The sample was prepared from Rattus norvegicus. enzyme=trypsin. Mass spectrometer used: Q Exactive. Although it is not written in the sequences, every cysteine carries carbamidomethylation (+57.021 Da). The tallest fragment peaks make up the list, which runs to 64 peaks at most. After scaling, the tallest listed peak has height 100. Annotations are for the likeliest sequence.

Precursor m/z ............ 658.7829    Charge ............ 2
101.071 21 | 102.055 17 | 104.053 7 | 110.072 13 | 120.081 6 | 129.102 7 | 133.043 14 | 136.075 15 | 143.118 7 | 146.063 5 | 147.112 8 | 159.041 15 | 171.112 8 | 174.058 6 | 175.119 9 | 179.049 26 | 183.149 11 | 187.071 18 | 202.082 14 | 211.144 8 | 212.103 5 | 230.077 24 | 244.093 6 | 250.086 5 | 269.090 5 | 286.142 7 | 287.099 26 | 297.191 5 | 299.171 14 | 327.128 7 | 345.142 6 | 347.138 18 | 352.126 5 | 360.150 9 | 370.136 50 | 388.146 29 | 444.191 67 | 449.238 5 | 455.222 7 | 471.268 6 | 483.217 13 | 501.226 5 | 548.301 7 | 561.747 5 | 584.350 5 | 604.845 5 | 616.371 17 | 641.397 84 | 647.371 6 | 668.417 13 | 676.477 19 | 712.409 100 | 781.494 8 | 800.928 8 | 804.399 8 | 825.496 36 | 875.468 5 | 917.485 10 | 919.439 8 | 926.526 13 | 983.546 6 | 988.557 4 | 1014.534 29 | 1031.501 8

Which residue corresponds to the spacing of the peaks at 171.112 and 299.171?
The residue matching the gap of 128.059 is glutamine (Q), residue mass 128.059.

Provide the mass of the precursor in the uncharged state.
It is 1315.551 Da, since (m/z − 1.00728) × 2 gives that value.

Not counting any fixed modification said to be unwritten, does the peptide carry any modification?
No, there is none to report.

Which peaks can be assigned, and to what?
* 101.071 = imm(Q)
* 102.055 = imm(E)
* 133.043 = imm(C(cam))
* 143.118 = a2
* 171.112 = b2
* 179.049 = y1
* 250.086 = y2
* 299.171 = b3
* 347.138 = y3
* 444.191 = y4

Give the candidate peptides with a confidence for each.
GLQVEGCEPPAC (0.99)

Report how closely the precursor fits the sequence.
From the calculated m/z, 658.7841, an error of -1.8 ppm follows.

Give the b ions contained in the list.
b2 and b3.